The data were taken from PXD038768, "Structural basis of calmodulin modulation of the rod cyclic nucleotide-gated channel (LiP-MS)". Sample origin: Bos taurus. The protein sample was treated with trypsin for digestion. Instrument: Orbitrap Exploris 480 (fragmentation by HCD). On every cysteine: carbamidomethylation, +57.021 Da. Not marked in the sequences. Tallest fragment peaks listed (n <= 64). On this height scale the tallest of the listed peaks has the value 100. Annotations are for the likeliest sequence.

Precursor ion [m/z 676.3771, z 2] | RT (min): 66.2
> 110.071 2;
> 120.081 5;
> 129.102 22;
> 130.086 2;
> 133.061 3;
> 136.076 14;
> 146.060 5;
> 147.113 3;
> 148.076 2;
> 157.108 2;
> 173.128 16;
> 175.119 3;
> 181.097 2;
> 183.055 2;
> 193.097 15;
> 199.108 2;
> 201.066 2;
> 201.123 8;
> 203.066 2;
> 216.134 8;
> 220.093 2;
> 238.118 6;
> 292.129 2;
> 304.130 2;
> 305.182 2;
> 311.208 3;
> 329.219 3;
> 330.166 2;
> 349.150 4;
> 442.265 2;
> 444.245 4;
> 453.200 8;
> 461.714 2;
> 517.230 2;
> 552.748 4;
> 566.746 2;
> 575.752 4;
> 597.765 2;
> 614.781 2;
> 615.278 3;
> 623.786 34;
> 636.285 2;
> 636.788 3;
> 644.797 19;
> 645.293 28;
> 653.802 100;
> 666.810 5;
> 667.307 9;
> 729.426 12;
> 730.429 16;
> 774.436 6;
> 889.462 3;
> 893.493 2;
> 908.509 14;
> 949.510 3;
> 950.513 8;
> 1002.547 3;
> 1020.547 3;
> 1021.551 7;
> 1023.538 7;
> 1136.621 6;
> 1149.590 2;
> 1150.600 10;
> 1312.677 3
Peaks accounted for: y1 +K 147.113, y8 908.509, y9 +D 1023.538, y10 +L 1136.621, b2 +SK 216.134, b3 +L 329.219, b4 +D 444.245, y1-H2O 129.102, y1-NH3 130.086, b2-NH3 199.108, b3-H2O 311.208, imm F 120.081
Possible sequences:
1. SKLDPTTTTFLK | fair
Precursor neutral mass: 1350.740 Da